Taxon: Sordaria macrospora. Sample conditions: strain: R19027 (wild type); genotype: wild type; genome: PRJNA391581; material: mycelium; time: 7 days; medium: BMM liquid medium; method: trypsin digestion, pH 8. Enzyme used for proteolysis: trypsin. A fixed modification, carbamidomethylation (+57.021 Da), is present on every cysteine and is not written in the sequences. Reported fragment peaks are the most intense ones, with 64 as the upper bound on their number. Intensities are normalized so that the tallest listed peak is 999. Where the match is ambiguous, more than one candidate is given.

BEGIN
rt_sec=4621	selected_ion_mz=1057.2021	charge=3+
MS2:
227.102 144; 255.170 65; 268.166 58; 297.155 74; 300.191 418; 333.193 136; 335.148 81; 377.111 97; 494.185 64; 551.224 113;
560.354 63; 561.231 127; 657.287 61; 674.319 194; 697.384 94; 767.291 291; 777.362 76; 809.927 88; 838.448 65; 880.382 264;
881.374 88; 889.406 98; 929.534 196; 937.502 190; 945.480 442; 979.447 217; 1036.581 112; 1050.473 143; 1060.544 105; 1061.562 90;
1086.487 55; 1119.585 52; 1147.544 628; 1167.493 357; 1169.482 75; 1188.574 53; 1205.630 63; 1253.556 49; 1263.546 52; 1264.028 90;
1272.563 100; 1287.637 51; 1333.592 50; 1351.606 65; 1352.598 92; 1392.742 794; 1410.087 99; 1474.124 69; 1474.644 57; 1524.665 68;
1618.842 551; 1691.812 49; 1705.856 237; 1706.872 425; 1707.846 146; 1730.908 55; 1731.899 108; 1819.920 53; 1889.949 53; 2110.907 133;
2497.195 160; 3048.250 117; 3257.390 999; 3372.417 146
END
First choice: LANM[Oxidation]DISQYDIALSPEPTSAVVYDKVWK (probable, 90%)
Modified residues: oxidation on M4 | Source protein: Piwi domain-containing protein (SMACR_08605, A0A8S8ZP79) | Species: Sordaria macrospora | Measured neutral mass: 3168.584 Da | Order not shown by the fragments: L1-D5, S7-Q8, Y9-D10, I11-A12, P15-E16, P17-A20, Y23-D24, K25-V26, W27-K28
Fragment assignments:
333.193,y2
560.354,y4
838.448,y6
937.502,y7
1036.581,y8
1392.742,y12
1618.842,y14
809.927,y14++
1705.856,y15
561.231,b5
674.319,b6
889.406,b8
1167.493,b10
1351.606,b12
657.287,b6-NH3
1263.546,b11-NH3
1333.592,b12-H2O
377.111,int(NM[Oxidation]D)
494.185,int(SQYD)
1352.598,b12 iso1
1706.872,y15 iso1
Apparently also in the isolation window: SVLIGNGLTDPLTQYEHYRPMACGEGGYPAVLSESECR, charge 4, m/z 1057.50; its peaks: b3 300.191, y2 335.148, y4 551.224, y6 767.291, y7 880.382, y8 979.447, y10 1147.544